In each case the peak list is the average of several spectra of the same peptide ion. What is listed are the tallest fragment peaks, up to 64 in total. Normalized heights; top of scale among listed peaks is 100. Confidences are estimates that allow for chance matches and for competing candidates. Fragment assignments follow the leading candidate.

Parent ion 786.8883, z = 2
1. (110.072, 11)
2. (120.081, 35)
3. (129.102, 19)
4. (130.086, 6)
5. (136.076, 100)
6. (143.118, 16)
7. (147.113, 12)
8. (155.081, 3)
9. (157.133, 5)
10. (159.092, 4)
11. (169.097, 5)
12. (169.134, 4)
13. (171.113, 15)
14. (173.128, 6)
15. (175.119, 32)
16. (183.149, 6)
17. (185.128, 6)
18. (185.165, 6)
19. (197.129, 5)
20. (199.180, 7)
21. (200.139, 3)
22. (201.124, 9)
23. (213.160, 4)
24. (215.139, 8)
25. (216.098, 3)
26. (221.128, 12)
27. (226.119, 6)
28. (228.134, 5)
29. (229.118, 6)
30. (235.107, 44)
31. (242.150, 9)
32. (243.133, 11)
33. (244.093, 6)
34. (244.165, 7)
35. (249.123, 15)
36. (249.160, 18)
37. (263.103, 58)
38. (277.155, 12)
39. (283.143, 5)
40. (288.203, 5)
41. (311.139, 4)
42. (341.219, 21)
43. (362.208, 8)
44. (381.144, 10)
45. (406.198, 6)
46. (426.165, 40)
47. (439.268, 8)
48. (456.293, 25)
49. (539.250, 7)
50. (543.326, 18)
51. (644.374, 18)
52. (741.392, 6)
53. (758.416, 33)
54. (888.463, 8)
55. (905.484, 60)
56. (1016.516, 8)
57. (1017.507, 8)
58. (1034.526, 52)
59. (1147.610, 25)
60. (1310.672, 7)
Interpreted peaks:
mz,ion
175.119,y1
288.203,y2
456.293,y4
543.326,y5
644.374,y6
758.416,y7
905.484,y8
1034.526,y9
1147.610,y10
1310.672,y11
263.103,b2
426.165,b3
539.250,b4
439.268,y4-NH3
741.392,y7-NH3
888.463,y8-NH3
1016.516,y9-H2O
1017.507,y9-NH3
235.107,a2
157.133,internal AI-CO
169.097,internal PA
185.128,internal AI
215.139,internal LE-CO
216.098,internal NT
243.133,internal LE
249.160,internal YL-CO
277.155,internal YL
283.143,internal FY-CO
311.139,internal FY
406.198,internal YLE
120.081,Imm-F
136.076,Imm-Y
Proposed sequence: DFYLEFNTSPAIR
Reliability: high, 99%
Alternatives: n/a
Modifications: none
Elemental formula: C73H105N17O22
Explained intensity: 74%
Protein: Sulfurtransferase TusE (tusE, P0AB18)
Position in protein: 52-64
Organism: Escherichia coli

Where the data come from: This one is from Escherichia coli. Fragment ions were generated by HCD.